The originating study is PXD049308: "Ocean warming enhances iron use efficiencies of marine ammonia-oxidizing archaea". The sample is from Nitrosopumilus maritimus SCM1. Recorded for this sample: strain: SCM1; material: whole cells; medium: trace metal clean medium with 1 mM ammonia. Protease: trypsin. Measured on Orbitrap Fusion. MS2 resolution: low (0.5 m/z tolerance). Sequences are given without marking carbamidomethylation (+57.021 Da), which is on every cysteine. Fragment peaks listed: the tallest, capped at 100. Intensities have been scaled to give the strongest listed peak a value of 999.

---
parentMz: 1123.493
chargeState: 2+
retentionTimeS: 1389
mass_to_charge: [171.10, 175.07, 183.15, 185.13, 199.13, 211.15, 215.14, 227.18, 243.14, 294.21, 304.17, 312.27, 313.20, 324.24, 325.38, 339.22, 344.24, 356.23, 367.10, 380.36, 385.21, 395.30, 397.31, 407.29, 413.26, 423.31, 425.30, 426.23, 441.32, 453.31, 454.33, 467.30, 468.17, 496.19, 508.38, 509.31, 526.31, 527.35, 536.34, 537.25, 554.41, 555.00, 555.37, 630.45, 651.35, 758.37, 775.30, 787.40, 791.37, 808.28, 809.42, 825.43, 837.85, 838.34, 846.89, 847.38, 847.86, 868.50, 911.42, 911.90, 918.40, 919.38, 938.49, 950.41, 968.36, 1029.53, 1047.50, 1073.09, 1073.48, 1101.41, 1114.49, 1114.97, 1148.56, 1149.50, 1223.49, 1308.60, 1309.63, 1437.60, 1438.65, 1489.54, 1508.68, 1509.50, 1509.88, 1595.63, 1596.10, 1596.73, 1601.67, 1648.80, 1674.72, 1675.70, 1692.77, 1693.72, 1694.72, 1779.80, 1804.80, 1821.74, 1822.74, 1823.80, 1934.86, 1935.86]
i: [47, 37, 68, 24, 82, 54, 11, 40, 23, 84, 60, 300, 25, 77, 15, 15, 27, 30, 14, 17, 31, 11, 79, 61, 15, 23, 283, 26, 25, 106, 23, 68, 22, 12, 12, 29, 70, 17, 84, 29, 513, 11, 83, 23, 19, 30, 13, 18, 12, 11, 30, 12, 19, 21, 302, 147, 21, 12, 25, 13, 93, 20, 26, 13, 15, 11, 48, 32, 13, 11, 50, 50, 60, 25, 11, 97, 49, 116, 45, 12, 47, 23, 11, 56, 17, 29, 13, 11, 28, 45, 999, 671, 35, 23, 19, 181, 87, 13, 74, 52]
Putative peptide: TPILEPSAECTECQYYER, probability 0.99
Modifications: only the fixed ones
Calculated mass: 2244.9667 Da
Share of listed intensity explained: 78%
Protein: DUF83 domain-containing protein (Nmar_1701, A9A2S0)
Location: 175-192
Measured neutral mass: 2244.971 Da
Fragment ions:
| m/z | ion |
|---|---|
| 171.10 | a2 |
| 175.07 | y1 |
| 199.13 | b2 |
| 294.21 | b3-H2O |
| 304.17 | y2 |
| 312.27 | b3 |
| 397.31 | a4 |
| 407.29 | b4-H2O |
| 425.30 | b4 |
| 426.23 | b4 isotope |
| 467.30 | y3 |
| 468.17 | y3 isotope |
| 526.31 | a5 |
| 536.34 | b5-H2O |
| 537.25 | b5-H2O isotope |
| 554.41 | b5 |
| 630.45 | y4 |
| 758.37 | y5 |
| 809.42 | b8 |
| 846.89 | y13++ |
| 911.42 | y14++ |
| 918.40 | y6 |
| 919.38 | y6 isotope |
| 938.49 | b9 |
| 1047.50 | y7 |
| 1073.09 | y17++ |
| 1114.49 | precursor-H2O++ |
| 1148.56 | y8 |
| 1149.50 | y8 isotope |
| 1308.60 | y9 |
| 1309.63 | y9 isotope |
| 1437.60 | y10 |
| 1438.65 | y10 isotope |
| 1508.68 | y11 |
| 1509.50 | y11 isotope |
| 1595.63 | y12 |
| 1674.72 | y13-H2O |
| 1675.70 | y13-NH3 |
| 1692.77 | y13 |
| 1693.72 | y13 isotope |
| 1779.80 | b15 |
| 1821.74 | y14 |
| 1822.74 | y14 isotope |
| 1934.86 | y15 |
| 1935.86 | y15 isotope |